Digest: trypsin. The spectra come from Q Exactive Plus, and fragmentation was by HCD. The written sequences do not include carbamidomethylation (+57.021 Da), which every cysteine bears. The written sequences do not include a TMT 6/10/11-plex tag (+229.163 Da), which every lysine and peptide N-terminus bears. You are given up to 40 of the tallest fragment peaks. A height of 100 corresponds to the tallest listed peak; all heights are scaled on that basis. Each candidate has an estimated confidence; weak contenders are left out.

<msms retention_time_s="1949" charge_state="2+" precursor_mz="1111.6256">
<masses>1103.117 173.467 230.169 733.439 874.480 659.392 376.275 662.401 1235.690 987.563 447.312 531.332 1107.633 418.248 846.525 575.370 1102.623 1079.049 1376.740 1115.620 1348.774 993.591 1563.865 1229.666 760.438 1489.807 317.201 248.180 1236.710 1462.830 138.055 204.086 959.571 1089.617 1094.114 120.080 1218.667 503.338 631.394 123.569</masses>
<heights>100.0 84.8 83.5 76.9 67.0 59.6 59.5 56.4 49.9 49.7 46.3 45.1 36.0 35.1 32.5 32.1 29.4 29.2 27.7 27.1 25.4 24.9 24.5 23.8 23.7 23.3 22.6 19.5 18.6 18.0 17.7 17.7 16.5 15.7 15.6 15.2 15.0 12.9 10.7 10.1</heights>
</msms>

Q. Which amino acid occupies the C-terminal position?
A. K (lysine).

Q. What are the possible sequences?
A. STLQTNIQNFIASQAK, high, 99%

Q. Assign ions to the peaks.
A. Imm-F at 120.08; intact tag at 230.17; b1 at 317.20; y1 at 376.28; b2 at 418.25; y2 at 447.31; a3 at 503.34; b3 at 531.33; y3 at 575.37; a4 at 631.39; b4 at 659.39; y4 at 662.40; y5 at 733.44; b5 at 760.44; y6 at 846.53; b6 at 874.48; a7 at 959.57; b7 at 987.56; y7 at 993.59; y8-H2O at 1089.62; prec-H2O++ at 1102.62; prec-NH3++ at 1103.12; y8 at 1107.63; b8 at 1115.62; y9-NH3 at 1218.67; b9 at 1229.67; y9 at 1235.69; y10 at 1348.77; b10 at 1376.74; y11 at 1462.83; b11 at 1489.81; y12 at 1563.87

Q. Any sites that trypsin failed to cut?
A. It has none.

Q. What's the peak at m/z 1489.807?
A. What appears at m/z 1489.807 is b11, namely the first 11 residues (STLQTNIQNFI), charge 1+.

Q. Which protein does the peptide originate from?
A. Glucoamylase (CTHT_0002240, G0RZA2, Chaetomium thermophilum), residues 139 to 154.

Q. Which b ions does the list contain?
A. b1, b2, b3, b4, b5, b6, b7, b8, b9, b10 and b11.